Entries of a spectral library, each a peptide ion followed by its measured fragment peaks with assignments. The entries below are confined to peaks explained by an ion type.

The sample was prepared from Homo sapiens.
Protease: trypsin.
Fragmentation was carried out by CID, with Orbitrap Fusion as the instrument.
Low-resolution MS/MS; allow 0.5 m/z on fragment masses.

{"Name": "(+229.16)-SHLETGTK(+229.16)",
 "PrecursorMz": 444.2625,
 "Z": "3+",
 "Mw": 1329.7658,
 "mz": [309.24, 318.36, 348.80, 376.25, 377.29, 390.36, 399.40, 426.24, 427.61, 438.32, 454.26, 455.27, 477.34, 534.38, 535.32, 567.35, 617.43, 635.38, 636.39, 696.38, 764.49],
 "intensity": [8, 2, 45, 12, 4, 9, 20, 8, 9, 100, 13, 4, 9, 16, 3, 6, 3, 19, 5, 4, 3],
 "annotation": ["y4-H2O(2+)", "y4(2+)", "b4(2+)", "y1", "y1+i", "b5-H2O(2+)", "b5(2+)", "a2", "b6(2+)", "prec-H2O(3+)", "b2", "b2+i", "y2", "y3", "y3+i", "b3", "y4-H2O", "y4", "y4+i", "b4", "y5"]}
Confidence: 99%

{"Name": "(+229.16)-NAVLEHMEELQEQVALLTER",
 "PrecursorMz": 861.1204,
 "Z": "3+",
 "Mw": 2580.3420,
 "mz": [405.21, 447.40, 513.01, 518.35, 577.36, 631.40, 642.01, 698.54, 702.37, 756.57, 762.45, 801.57, 891.21, 893.63, 929.54, 930.55, 940.71, 976.25, 1032.85, 1058.68, 1059.55, 1089.31, 1119.90, 1186.65],
 "intensity": [16, 19, 19, 26, 15, 48, 71, 51, 34, 31, 90, 34, 41, 21, 37, 16, 64, 69, 100, 37, 21, 24, 20, 23],
 "annotation": ["y3", "b6(2+)", "b7(2+)", "y4", "b8(2+)", "y5", "b9(2+)", "b10(2+)", "y6", "b5", "b11(2+)", "y7", "b13(2+)", "b6", "y8", "y8+i", "b14(2+)", "b15(2+)", "b16(2+)", "y9", "y9+i", "b17(2+)", "y19(2+)", "y10"]}
Confidence: 99%